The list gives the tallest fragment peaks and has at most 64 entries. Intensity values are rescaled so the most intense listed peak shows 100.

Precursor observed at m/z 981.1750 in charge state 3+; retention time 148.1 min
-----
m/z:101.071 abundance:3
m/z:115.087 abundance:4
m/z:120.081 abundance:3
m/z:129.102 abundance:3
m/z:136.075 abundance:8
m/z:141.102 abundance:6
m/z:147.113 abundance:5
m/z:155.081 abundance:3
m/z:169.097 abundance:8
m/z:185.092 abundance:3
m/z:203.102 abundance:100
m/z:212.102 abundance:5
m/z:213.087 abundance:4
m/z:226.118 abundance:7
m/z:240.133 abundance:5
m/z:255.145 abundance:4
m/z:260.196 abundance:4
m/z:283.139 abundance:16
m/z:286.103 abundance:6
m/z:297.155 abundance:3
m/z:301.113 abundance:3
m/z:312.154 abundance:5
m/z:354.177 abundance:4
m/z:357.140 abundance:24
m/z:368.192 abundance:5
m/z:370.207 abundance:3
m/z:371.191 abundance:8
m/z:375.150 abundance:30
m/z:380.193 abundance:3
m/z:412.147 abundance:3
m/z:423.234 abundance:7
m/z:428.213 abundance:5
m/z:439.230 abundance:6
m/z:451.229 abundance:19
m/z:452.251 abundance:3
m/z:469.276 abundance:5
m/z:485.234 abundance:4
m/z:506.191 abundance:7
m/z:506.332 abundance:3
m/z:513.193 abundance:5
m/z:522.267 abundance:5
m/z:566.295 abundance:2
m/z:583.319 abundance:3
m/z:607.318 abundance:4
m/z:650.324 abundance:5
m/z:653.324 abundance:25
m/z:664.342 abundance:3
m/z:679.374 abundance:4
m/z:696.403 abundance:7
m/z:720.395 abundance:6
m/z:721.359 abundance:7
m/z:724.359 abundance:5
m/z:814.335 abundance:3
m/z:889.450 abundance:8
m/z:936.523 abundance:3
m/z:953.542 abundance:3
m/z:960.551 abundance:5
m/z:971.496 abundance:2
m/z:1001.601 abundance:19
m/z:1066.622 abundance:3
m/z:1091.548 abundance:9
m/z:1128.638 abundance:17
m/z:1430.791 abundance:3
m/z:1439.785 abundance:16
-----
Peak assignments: int. PA-CO = 141.102 | int. GP = 155.081 | int. PA = 169.097 | y2-H2O+ = 185.092 | y2+ = 203.102 | int. GGP = 212.102 | int. GPA = 226.118 | int. APA = 240.133 | int. AGGP = 283.139 | int. PAAG = 297.155 | int. PAAGA = 368.192 | b4+ = 370.207 | y4+ = 371.191 | int. PAGGP = 380.193 | y5+ = 428.213 | int. PAAGAA = 439.230 | int. PAGGPA = 451.229 | b5-NH3+ = 452.251 | b5+ = 469.276 | y6+ = 485.234 | b6-NH3+ = 566.295 | b6+ = 583.319 | y8+ = 653.324 | b7-NH3+ = 679.374 | b7+ = 696.403 | y9+ = 724.359 | b10+ = 953.542 | b11+ = 1066.622 | y14+ = 1091.548
Candidate peptides:
#1 ALANVNIGSLIC[Carbamidomethyl]NVGAGGPAPAAGAAPAGGPAPS as its M+1 isotope	90%
Molecular formula: C126H206N38O41S | Share of listed intensity explained: 54% | Backbone bonds with an ion: 13 of 33 | Source protein: Large ribosomal subunit protein P1 (RPLP1, P05386) | Order taken from the database: A1-N4, G8-L10, C12-A20, P21-A25, P27-A28, P31-A32, P33-S34

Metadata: Organism of origin: Homo sapiens. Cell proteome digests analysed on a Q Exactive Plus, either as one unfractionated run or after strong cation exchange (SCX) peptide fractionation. Fragmentation type: HCD.